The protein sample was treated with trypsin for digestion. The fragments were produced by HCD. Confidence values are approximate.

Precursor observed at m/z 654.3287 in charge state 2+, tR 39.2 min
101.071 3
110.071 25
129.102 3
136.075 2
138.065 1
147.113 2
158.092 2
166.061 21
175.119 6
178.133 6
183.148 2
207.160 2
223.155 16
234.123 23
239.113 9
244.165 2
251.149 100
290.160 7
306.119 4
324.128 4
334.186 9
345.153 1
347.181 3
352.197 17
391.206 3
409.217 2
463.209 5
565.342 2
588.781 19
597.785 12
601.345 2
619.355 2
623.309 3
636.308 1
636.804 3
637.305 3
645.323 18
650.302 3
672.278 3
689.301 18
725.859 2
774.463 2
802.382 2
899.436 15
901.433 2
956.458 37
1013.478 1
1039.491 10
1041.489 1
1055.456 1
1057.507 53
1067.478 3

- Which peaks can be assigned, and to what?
  - immonium Q, 101.071
- immonium H, 110.071
- y1-NH3, 158.092
- y1, 175.119
- a2, 223.155
- internal HT, 239.113
- b2, 251.149
- b3-H2O, 334.186
- y5^2, 345.153
- b3, 352.197
- b4-H2O, 391.206
- b4, 409.217
- y3, 463.209
- y10-H2O^2, 588.781
- y10^2, 597.785
- b6-H2O, 601.345
- b6, 619.355
- p-H2O^2, 645.323
- y5-NH3, 672.278
- y5, 689.301
- y6, 802.382
- y7, 899.436
- y8, 956.458
- y9-H2O, 1039.491
- y9, 1057.507

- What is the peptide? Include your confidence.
  1. LHTGPLPEQC[Carbamidomethyl]R | firm, 99%

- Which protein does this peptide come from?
  Mediator of RNA polymerase II transcription subunit 19 (MED19, A0JLT2), residues 154 to 164.

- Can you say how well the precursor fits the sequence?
  Calc. m/z 654.3299, error -1.8 ppm.

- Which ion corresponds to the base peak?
  m/z 251.149 is due to b2, that is, the first 2 residues (LH), charge 1+.